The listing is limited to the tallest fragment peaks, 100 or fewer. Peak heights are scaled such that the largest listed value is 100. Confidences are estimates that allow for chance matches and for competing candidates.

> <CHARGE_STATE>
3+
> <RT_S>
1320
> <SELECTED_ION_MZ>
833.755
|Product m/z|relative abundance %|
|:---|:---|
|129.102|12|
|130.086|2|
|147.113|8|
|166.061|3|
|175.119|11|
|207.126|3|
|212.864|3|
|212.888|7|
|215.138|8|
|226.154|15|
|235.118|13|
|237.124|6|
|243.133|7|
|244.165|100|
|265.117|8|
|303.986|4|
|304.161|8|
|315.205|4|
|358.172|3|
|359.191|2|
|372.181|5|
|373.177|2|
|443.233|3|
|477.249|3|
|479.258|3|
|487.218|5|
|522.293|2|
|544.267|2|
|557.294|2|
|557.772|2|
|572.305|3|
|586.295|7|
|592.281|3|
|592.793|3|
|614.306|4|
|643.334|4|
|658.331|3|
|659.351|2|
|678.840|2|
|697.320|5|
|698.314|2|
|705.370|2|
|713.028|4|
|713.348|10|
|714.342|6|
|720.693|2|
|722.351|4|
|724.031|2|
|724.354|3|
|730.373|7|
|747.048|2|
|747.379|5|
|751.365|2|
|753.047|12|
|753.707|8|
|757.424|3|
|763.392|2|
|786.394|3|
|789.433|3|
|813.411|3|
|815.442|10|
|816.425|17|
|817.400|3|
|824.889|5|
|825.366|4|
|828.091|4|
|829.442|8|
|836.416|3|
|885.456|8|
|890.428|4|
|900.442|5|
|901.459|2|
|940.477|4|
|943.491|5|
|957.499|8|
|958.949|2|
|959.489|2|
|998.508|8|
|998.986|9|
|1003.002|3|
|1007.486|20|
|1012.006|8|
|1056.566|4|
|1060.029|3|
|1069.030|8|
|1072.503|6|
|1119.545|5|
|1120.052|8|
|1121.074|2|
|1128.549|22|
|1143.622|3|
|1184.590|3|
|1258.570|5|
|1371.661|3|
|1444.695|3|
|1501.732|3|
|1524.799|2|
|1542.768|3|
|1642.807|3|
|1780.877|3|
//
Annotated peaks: 129.102 = y1-18; 130.086 = y1-17; 147.113 = y1; 207.126 = int. PH-28; 215.138 = a2; 226.154 = y2-18; 235.118 = int. PH; 243.133 = b2; 244.165 = y2; 358.172 = int. NKD; 359.191 = y3; 372.181 = int. PHH; 443.233 = b8^2; 477.249 = b4; 479.258 = y8^2; 487.218 = int. ENKD; 544.267 = int. PHHTA; 572.305 = y10^2; 614.306 = b5; 643.334 = int. PHHTAV; 658.331 = y12^2; 678.840 = b13^2; 713.348 = y6-17; 714.342 = y13-17^2; 720.693 = y20^3; 722.351 = b14^2; 730.373 = y6; 751.365 = y14^2; 753.047 = y21^3; 786.394 = b7; 828.091 = parent-17^3; 829.442 = y7; 885.456 = b8; 940.477 = y8-17; 943.491 = y18^2; 957.499 = y8; 1003.002 = y19-18^2; 1012.006 = y19^2; 1056.566 = y9; 1119.545 = b21-18^2; 1120.052 = b21-17^2; 1128.549 = b21^2; 1143.622 = y10; 1184.590 = b11; 1444.695 = y13; 1501.732 = y14; 1542.768 = b15
Ranked matches:
- IEPHHTAVLGEGDSVQVENKDPK (0.99)
Modifications: none; Calculated mass: 2498.2401 Da; Protein: Pirin (PIR, O00625); Position in protein: 212-234

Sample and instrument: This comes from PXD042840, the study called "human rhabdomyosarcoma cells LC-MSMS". Taxonomy: Homo sapiens. Recorded for this sample: run type: blank. The digest was prepared with trypsin. The measurements used Q Exactive HF as the mass spectrometer and HCD for fragmentation.